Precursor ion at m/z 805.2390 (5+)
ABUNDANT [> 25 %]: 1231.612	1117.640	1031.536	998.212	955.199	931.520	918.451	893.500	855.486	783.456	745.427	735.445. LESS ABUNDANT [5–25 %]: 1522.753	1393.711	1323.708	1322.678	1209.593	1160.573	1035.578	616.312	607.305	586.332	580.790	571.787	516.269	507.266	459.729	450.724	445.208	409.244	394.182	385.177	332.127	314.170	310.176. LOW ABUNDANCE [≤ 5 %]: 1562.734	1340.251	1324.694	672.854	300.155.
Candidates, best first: {"KDGSASGTTLLEALDCILPPTRPTDKPLRLPLQDVYK": "probable"}
Modified residues: none
Molecular formula: C178H297N47O56S
Monoisotopic mass: 4021.1558 Da
Bonds covered: 10 of 36
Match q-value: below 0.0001
Protein match: Elongation factor 1-alpha 1 (Eef1a1, P10126)
Order not fixed by the main ion series: K1-L10, D15-C16, P19-D25, K26-D34, Y36-K37
Peak identities:
| m/z | ion |
|---|---|
| 300.16 | ALD internal |
| 310.18 | y2 |
| 314.17 | LEA internal |
| 332.13 | LDC internal |
| 394.18 | b9-H2O 2+ |
| 409.24 | y3 |
| 445.21 | LDCI internal |
| 450.72 | b10-H2O 2+ |
| 459.73 | b10 2+ |
| 507.27 | b11-H2O 2+ |
| 516.27 | b11 2+ |
| 571.79 | b12-H2O 2+ |
| 580.79 | b12 2+ |
| 607.31 | b13-H2O 2+ |
| 616.31 | b13 2+ |
| 672.85 | b14 2+ |
| 735.45 | y12 2+ |
| 745.43 | y19 3+ |
| 893.50 | y23 3+ |
| 918.45 | b10 |
| 1031.54 | b11 |
| 1035.58 | y27 3+ |
| 1117.64 | y19 2+ |
| 1160.57 | b12 |
| 1231.61 | b13 |
| 1562.73 | b16 |

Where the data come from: Material from Mus musculus was analysed. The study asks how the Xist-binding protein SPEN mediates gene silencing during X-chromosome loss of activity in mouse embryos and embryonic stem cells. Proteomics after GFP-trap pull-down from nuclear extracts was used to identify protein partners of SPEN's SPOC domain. Sample conditions: material: nuclear extract; extract: GFP-trap immunoprecipitate. Proteolytic enzyme: trypsin. Fragment spectra were generated by HCD and measured on Q Exactive HF-X.